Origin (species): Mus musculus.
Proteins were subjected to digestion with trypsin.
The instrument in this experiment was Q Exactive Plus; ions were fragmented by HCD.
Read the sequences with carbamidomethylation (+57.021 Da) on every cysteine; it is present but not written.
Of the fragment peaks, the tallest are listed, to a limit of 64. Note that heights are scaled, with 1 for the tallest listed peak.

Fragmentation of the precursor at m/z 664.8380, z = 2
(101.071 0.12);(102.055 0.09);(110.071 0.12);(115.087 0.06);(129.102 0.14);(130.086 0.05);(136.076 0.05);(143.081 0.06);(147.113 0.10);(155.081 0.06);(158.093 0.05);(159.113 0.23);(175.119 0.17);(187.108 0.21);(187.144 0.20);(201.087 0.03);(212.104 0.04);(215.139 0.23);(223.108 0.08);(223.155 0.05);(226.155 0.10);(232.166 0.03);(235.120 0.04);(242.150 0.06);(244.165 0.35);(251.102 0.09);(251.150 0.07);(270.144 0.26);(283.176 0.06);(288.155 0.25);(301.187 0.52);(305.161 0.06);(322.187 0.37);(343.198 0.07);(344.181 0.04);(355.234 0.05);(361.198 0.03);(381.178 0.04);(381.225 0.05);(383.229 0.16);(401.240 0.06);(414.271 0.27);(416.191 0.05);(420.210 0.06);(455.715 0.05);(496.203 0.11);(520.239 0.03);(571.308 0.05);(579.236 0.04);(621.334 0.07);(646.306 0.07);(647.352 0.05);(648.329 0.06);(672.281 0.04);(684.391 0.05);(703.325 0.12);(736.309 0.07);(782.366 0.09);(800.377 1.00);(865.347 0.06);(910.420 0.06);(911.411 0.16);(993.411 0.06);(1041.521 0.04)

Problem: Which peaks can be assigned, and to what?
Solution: imm Q = 101.07; imm E = 102.06; y1-H2O = 129.10; y1-NH3 = 130.09; y1 = 147.11; int(PG) = 155.08; a2 = 159.11; b2 = 187.11; int(TL-CO) = 187.14; int(TL) = 215.14; int(LQ) = 242.15; b3-H2O = 270.14; b3 = 288.16; int(TLQ) = 343.20; int(PGPE) = 381.18; b4-H2O = 383.23; b4 = 401.24; y4 = 420.21; y9-H2O++ = 455.72; int(PGPED) = 496.20; y6 = 646.31; y7 = 703.33; y8-H2O = 782.37; y8 = 800.38; y9-H2O = 910.42; y9-NH3 = 911.41; y10 = 1041.52

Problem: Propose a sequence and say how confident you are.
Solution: SVTLQPGPEDTGK
Confidence: 0.99

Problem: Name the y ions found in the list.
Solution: y1, y4, y6, y7, y8 and y10.